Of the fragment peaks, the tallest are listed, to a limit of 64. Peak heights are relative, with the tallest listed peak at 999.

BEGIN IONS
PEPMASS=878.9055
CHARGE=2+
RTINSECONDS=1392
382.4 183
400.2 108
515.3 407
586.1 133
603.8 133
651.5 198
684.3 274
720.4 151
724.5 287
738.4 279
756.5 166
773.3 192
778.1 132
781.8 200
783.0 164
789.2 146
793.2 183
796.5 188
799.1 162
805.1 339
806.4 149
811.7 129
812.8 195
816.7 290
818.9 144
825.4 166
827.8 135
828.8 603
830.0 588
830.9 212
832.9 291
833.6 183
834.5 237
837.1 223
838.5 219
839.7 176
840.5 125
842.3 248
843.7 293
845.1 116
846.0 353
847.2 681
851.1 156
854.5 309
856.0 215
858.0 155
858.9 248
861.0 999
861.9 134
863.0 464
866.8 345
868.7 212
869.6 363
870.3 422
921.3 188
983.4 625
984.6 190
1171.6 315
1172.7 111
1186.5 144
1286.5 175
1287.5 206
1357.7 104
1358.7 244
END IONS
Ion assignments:
- 515.3: y4
- 773.3: y6 +EE
- 983.4: y8 +PI
- 1171.6: y10 +ST
- 1286.5: y11 +D
- 1357.7: y12 +A
- 400.2: b5
- 586.1: b7 +AD
- 756.5: b9-H2O or y6-NH3
- 870.3: prec-H2O++
- 1172.7: y10 isotope
Sequences that fit:
1. SPGGTADSTPIEEPENR, probability 0.90
Modified residues: none
Theoretical neutral mass: 1755.7911 Da
Observed mass: 1755.796 Da
Order taken from the database: S1-T5, S8-T9, P10-I11, P14-R17

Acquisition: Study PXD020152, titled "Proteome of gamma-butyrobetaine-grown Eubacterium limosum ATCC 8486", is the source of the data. Sample: Eubacterium limosum. The sample was digested using trypsin. The experiment used Orbitrap Fusion as its mass spectrometer. Fragment tolerance: 0.5 m/z.